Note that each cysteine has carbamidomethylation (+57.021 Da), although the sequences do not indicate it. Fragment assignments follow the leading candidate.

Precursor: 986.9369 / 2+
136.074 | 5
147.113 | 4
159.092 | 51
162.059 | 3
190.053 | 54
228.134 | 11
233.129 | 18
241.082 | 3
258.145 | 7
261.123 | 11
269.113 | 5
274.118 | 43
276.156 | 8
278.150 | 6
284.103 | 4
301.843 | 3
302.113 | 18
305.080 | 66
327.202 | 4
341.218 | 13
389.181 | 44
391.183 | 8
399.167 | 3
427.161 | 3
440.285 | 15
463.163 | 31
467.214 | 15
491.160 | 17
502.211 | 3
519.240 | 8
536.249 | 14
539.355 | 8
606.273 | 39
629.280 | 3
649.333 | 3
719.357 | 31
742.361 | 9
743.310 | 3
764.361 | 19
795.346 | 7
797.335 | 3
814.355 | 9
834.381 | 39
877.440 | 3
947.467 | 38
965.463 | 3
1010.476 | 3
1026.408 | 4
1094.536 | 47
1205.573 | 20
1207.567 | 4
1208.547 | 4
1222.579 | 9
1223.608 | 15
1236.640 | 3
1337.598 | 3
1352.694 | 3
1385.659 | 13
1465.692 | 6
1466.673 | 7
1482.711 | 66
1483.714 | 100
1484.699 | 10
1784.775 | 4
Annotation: {"y1 +K": 147.11, "y2 +E": 276.16, "y3 +D": 391.18, "y4 +Q": 519.24, "y5 +S": 606.27, "y6 +L": 719.36, "y7 +D": 834.38, "y8 +L": 947.47, "y9 +F": 1094.54, "y11 +YQ": 1385.66, "y12 +P": 1482.71, "b1 +(ac)-M(ox)": 190.05, "b2 +D": 305.08, "b3 +W": 491.16, "b7": 1026.41, "y2-H2O": 258.15, "y4-NH3": 502.21, "y10-NH3": 1205.57, "y12-NH3": 1465.69, "b2-CH4SO": 241.08, "b3-CH4SO": 427.16, "a1": 162.06, "a3": 463.16, "internal-PY-CO": 233.13, "internal-PY": 261.12, "internal-DW-CO": 274.12, "internal-DW": 302.11, "internal-PYQ": 389.18, "internal-DWP": 399.17, "internal-PYQF": 536.25, "internal-PYQFL": 649.33, "internal-PYQFLD": 764.36, "Imm-Y": 136.07, "Imm-W": 159.09, "y12 13C": 1483.71}
Hits: {"(ac)-M(ox)DWPYQFLDLSQDEK": "almost certain, 99%"}
Modified residues: acetylation on the N-terminus and oxidation on M1
Elemental formula: C89H125N19O30S
Theoretical neutral mass: 1971.8560 Da
Precursor error: +1.6 ppm
Explained intensity: 82%
Species: Sordaria macrospora
Residues whose order the peaks leave open: Y5-Q6

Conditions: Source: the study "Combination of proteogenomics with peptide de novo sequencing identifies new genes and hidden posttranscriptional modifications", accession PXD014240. Sample: Sordaria macrospora. Recorded for this sample: strain: R19027 (wild type); genotype: wild type; genome: PRJNA391581; material: mycelium; time: 7 days; medium: BMM liquid medium; method: trypsin digestion, pH 8. Peptides were produced with trypsin as the protease.